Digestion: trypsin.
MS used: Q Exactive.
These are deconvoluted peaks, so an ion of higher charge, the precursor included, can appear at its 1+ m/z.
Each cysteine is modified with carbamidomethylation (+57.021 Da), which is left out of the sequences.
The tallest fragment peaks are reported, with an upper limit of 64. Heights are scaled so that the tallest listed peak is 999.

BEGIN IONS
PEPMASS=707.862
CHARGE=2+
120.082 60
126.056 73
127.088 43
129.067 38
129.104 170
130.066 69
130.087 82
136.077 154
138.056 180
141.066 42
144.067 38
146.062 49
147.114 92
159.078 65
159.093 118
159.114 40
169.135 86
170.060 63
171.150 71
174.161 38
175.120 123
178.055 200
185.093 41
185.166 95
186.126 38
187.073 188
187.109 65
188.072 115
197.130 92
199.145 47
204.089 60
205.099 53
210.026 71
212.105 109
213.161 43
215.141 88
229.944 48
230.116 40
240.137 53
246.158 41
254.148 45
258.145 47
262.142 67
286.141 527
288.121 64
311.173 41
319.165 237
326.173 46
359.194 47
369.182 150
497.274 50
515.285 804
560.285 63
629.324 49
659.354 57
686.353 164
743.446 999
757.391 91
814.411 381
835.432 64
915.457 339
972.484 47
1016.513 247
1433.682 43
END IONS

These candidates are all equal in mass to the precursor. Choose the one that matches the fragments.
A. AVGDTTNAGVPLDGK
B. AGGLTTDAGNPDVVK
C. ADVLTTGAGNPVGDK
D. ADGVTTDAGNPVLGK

Selected: C, ADVLTTGAGNPVGDK. Matched ions (b and y): 2 for A, 2 for B, 12 for C and 2 for D.

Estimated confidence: secure, 99%
What each peak is:
- 515.285: y(5)
- 286.141: b(3)
- 814.411: y(9)
- 915.457: y(10)
- 1016.513: y(11)
- 319.165: y(3)
- 187.073: b(2)
- 129.104: y(1)-H2O
- 686.353: y(7)
- 369.182: internal PVGD
- 212.105: internal NP
- 185.166: internal VL-CO
- 147.114: y(1)
- 197.130: internal PV
- 757.391: y(8)
- 215.141: internal LT
- 169.135: internal PV-CO
- 130.087: y(1)-NH3
- 262.142: y(2)
- 159.078: a(2)
- 497.274: y(5)-H2O
- 629.324: y(6)
- 258.145: a(3)
- 213.161: internal VL
- 311.173: internal NPV
- 230.116: internal TGA
- 129.067: internal GA